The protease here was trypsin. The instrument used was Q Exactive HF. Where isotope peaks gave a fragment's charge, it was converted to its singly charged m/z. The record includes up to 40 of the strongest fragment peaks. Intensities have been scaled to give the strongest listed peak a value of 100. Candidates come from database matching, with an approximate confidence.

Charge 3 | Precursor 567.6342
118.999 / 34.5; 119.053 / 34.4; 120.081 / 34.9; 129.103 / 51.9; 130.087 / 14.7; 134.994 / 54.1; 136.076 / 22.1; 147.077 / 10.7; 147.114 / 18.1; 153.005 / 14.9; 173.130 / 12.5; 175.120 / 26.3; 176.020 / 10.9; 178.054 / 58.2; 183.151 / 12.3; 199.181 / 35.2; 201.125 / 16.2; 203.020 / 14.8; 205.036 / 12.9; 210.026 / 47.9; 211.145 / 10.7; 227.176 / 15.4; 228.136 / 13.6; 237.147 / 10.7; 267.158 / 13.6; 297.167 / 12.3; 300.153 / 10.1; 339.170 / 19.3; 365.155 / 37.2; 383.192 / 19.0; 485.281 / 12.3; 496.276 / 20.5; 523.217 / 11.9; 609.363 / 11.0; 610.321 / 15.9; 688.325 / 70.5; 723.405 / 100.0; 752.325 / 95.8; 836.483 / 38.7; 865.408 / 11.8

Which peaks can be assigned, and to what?
b7 (723.405) | y6 (752.325) | y6-CH4SO (688.325) | y1-H2O (129.103) | b8 (836.483) | b5 (496.276) | int(PIGD) (383.192) | y1 (147.114) | int(PIGDLN) (610.321) | y1-NH3 (130.087) | a2 (183.151) | y4 (523.217) | y7 (865.408) | b6 (609.363) | b2 (211.145)

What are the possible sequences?
1) IPIGDLNIITQDNM[+15.9949]K | 99%

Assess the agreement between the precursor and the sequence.
The calculated m/z is 567.6344, so the error is -0.4 ppm.